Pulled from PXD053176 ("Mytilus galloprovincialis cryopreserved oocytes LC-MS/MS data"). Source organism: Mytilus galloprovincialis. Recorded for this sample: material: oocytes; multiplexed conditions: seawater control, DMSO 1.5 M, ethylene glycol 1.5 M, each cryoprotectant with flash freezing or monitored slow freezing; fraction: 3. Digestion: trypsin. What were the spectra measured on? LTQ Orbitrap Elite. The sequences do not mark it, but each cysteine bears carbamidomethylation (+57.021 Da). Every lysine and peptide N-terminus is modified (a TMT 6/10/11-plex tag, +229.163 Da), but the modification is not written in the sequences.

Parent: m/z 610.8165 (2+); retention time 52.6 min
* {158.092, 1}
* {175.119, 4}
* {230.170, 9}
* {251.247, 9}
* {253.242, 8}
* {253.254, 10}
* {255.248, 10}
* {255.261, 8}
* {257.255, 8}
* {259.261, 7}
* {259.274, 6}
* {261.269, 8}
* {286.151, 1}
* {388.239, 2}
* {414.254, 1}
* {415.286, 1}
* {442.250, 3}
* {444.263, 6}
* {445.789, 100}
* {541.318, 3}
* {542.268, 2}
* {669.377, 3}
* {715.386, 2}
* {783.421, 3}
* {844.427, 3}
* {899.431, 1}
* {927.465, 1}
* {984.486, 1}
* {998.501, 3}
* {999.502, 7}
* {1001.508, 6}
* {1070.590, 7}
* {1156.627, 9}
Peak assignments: 175.119 = y1 +R | 715.386 = y6 | 844.427 = y7 +E | 158.092 = y1-NH3 | 286.151 = y2-NH3 | 442.250 = b2-CH4SO | 541.318 = b3-CH4SO | 669.377 = b4-CH4SO | 783.421 = b5-CH4SO | 230.170 = intact tag
Best match: M[Oxidation]EVQNAQR (confidence 0.90)
Theoretical neutral mass: 1219.6182 Da
Bond coverage: 3 of 7
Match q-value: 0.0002
Precursor neutral mass: 1219.618 Da